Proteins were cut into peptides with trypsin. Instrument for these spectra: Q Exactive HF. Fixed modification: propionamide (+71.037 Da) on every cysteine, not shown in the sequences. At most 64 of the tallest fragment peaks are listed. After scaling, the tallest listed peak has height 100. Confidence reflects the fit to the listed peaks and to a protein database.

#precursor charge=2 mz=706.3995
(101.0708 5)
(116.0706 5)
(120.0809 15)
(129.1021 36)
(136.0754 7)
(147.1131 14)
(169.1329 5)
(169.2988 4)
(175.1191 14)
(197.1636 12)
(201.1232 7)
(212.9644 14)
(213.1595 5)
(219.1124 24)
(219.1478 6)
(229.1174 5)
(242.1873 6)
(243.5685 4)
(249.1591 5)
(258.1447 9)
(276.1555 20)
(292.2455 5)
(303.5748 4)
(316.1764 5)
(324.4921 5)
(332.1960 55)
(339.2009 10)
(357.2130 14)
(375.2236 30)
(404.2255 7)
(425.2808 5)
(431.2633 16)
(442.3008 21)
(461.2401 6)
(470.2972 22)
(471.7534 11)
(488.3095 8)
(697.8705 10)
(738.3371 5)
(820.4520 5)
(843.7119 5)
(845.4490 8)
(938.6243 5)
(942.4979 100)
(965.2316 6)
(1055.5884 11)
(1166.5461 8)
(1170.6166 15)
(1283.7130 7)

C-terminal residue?
R = arginine.

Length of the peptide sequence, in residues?
Peptide length = 14 residues.

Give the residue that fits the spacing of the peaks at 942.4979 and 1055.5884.
It works out to 113.0905, which fits leucine or isoleucine (L/I) (residue mass 113.0841).

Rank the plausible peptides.
KLDLPGAALEAASR
Estimated confidence: firm, 99%

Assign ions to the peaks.
942.50 [y_10] | 470.30 [b_4] | 442.30 [a_4] | 431.26 [b_9-H2O(2+)] | 1170.62 [y_12] | 357.21 [b_3] | 175.12 [y_1] | 1055.59 [y_11] | 471.75 [y_10(2+)] | 339.20 [b_3-H2O] | 845.45 [y_9] | 404.23 [y_4] | 242.19 [b_2]

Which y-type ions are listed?
y1, y4, y9, y10, y11 and y12.

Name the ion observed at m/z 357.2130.
m/z 357.2130 corresponds to b_3, i.e. the first 3 residues (KLD), charge 1+.

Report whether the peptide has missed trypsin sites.
1 found, after K1.